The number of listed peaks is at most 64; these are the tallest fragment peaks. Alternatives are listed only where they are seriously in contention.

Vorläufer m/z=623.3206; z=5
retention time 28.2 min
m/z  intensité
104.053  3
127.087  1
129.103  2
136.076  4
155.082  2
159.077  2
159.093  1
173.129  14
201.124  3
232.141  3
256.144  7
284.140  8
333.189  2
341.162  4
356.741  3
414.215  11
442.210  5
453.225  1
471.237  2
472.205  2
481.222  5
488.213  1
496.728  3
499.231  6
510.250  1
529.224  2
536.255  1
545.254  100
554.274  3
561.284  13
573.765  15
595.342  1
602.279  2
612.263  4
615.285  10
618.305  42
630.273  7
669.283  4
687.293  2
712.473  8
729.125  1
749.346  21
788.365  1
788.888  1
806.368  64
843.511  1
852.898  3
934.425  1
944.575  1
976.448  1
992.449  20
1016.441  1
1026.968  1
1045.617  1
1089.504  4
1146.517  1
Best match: SLGPFEPHRLHLDEM(+15.99)EYTTMPQVLKK (0.60) or anything else (0.40)
Measured neutral mass: 3111.567 Da
Ion assignments:
- 104.053: immonium M
- 129.103: y1-H2O
- 136.076: immonium Y
- 173.129: a2
- 201.124: b2
- 356.741: y6^2
- 712.473: y6
- 843.511: y7
- 944.575: y8
- 1045.617: y9

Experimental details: Species of origin: Desulfofundulus sp. TPOSR. Experimental condition: strain: TPOSR (DSM 110707); genome: GCF_011393055.1; material: cells; treatment: lactate (20 mM) as electron donor; time: mid-exponential phase. Proteolysis: trypsin. The instrument was Orbitrap Exploris 480, and the fragmentation method was HCD.